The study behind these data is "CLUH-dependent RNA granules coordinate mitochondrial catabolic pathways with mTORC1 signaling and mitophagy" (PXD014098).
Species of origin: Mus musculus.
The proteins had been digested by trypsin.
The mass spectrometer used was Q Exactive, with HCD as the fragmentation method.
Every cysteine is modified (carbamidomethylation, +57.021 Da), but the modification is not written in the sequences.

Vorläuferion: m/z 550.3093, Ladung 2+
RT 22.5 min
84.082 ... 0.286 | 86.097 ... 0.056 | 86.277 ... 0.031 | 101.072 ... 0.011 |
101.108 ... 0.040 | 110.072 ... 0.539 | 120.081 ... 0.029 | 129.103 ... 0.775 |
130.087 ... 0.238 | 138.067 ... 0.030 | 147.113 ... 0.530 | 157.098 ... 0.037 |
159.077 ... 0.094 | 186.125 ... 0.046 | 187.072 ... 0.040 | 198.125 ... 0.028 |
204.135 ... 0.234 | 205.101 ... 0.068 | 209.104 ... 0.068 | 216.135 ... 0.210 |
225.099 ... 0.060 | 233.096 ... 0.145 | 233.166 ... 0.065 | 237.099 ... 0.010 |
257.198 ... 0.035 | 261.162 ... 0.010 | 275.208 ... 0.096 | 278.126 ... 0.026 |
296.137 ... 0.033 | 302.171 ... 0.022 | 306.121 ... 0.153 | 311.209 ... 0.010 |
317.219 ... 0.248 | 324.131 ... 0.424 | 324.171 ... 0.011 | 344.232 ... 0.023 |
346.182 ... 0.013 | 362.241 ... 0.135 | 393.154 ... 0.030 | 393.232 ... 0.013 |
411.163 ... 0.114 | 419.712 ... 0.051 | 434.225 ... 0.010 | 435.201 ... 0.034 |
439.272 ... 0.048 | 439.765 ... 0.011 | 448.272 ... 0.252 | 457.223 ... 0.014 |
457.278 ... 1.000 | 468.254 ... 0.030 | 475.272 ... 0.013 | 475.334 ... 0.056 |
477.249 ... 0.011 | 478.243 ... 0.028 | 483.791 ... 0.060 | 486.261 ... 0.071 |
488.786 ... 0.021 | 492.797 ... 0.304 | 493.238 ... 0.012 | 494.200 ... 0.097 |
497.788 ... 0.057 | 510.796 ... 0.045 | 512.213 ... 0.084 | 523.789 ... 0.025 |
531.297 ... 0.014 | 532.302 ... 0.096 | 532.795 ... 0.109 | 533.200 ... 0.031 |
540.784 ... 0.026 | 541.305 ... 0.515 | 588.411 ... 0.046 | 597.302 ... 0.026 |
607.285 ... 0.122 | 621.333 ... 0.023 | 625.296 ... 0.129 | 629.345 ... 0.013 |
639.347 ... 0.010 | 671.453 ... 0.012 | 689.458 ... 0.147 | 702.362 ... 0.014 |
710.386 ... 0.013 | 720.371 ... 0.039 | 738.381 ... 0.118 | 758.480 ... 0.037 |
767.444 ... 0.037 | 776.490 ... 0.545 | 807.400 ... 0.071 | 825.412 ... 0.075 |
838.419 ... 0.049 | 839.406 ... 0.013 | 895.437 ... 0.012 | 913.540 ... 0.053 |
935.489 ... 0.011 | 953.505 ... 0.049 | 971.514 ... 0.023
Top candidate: DAHSTLLSKK - 99%
Chemical formula: C47H82N14O16
Monoisotopic mass: 1098.6033 Da
Mass error: +0.7 ppm
Intensity explained: 80%
Bonds covered: 9 of 9
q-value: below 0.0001
From protein: Protein NipSnap homolog 1 (Nipsnap1, O55125)
Protein positions: 57-66
Stretches of unproven order: none
Identified fragments: 457.278 -> y8^2, 129.103 -> y1-H2O, 776.490 -> y7, 110.072 -> immonium H, 147.113 -> y1, 541.305 -> precursor-H2O^2, 324.131 -> b3, 492.797 -> y9^2, 84.082 -> immonium K-NH3, 448.272 -> y8-H2O^2, 130.087 -> y1-NH3, 216.135 -> internal-SK, 306.121 -> b3-H2O, 689.458 -> y6, 362.241 -> y3, 625.296 -> b6, 607.285 -> b6-H2O, 738.381 -> b7, 411.163 -> b4, 494.200 -> b5-H2O, 275.208 -> y2, 159.077 -> a2, 512.213 -> b5, 825.412 -> b8, 807.400 -> b8-H2O, 209.104 -> internal-AH, 483.791 -> y9-H2O^2, 225.099 -> internal-HS, 86.097 -> immonium L/I, 913.540 -> y8, 953.505 -> b9, 588.411 -> y5, 187.072 -> b2, 101.108 -> immonium K, 720.371 -> b7-H2O, 758.480 -> y7-H2O, 257.198 -> y2-H2O, 296.137 -> a3, 468.254 -> b9-H2O^2, 393.154 -> b4-H2O, 198.125 -> internal-SK-H2O, 597.302 -> a6, 344.232 -> y3-H2O, 302.171 -> internal-STL, 710.386 -> a7, 671.453 -> y6-H2O, 935.489 -> b9-H2O